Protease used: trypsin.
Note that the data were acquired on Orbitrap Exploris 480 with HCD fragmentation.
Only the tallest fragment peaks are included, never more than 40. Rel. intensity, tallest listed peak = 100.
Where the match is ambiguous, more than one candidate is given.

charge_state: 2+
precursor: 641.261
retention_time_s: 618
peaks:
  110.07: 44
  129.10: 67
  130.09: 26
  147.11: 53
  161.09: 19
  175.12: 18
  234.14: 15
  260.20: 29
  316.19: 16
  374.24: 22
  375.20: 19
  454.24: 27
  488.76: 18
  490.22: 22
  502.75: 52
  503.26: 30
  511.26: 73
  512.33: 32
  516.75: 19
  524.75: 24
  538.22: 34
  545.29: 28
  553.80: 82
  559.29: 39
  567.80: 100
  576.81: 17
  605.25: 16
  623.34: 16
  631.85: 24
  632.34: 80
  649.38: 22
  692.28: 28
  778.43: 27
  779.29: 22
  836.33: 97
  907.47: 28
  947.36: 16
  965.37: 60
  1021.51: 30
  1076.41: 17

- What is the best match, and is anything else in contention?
  TSQEGSSDDAER
Estimated confidence: very high
Next best: n/a

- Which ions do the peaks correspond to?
  a2 161.09, y1 175.12, y3 375.20, y4 490.22, y10-18(2+) 538.22, y5 605.25, y6 692.28, y8 836.33, y9-18 947.36, y9 965.37, y10-17 1076.41
Likely also present: RLNKHEENLK [z=2] - y1 147.11, y2 260.20, y3 374.24, b4 512.33, b5 649.38, b6 778.43, b7 907.47, b8 1021.51